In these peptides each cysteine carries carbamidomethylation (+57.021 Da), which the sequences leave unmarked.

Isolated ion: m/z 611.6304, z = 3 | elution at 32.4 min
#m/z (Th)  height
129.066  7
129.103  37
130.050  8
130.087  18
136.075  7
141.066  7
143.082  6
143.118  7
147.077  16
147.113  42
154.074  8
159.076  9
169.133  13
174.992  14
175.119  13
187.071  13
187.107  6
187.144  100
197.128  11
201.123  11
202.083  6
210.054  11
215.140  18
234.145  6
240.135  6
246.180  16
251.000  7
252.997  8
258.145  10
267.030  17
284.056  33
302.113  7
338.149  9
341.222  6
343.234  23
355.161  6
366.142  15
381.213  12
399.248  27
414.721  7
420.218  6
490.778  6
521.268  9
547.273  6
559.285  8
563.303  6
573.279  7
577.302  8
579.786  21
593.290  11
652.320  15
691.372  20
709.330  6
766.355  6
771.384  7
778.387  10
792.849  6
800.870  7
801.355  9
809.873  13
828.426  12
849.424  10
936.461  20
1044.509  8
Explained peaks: [(175.119, "y1 +R"), (420.218, "y4 +SAS"), (521.268, "y5 +T"), (691.372, "y7 +GI"), (828.426, "y8 +H"), (414.721, "y8^2"), (1044.509, "y10 +TD"), (573.279, "y11^2 +T"), (652.320, "y13^2 +GT"), (709.330, "y14^2 +N"), (766.355, "y15^2 +N"), (809.873, "y16^2 +S"), (215.140, "b2 +TL"), (800.870, "y16-H2O^2"), (801.355, "y16-NH3^2"), (197.128, "b2-H2O"), (187.144, "a2")]
Hits: {"TLSNNGTTTDHGITSASR": 0.99}
Modified residues: none
Bonds covered: 11 of 17
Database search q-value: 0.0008
Protein: Remorin_C domain-containing protein (hpo-32, P91017)
Organism: Caenorhabditis elegans
Measured neutral mass: 1831.869 Da
Stretches of unproven order: T1-L2, G6-T7, T9-D10, G12-I13, S15-S17

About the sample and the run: The study's record names Caenorhabditis elegans and Homo sapiens. Protease for the digest: trypsin. The fragmentation method was HCD, and the measurements were made on Q Exactive HF.